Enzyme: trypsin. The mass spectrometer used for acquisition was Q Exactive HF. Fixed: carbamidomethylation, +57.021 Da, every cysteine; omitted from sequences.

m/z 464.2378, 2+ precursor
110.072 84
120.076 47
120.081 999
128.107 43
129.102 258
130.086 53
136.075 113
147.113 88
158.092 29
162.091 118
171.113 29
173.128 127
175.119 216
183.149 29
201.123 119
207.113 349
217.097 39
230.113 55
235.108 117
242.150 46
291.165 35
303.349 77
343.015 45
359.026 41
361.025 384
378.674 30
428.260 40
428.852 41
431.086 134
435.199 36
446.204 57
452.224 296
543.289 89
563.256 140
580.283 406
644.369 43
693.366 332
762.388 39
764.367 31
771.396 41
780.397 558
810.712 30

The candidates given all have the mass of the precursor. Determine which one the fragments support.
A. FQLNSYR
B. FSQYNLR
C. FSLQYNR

Final answer: C, FSLQYNR. Per candidate, the matched b and y ions number 2 for A, 4 for B and 6 for C.

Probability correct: 0.99
Annotated peaks:
m/z 120.081: F immonium
m/z 780.397: y(6)+
m/z 580.283: y(4)+
m/z 207.113: a(2)+
m/z 693.366: y(5)+
m/z 452.224: y(3)+
m/z 175.119: y(1)+
m/z 563.256: y(4)-NH3+
m/z 173.128: internal SL-CO
m/z 201.123: internal SL
m/z 235.108: b(2)+
m/z 136.075: Y immonium
m/z 242.150: internal LQ
m/z 762.388: y(6)-H2O+
m/z 217.097: b(2)-H2O+
m/z 435.199: y(3)-NH3+
m/z 158.092: y(1)-NH3+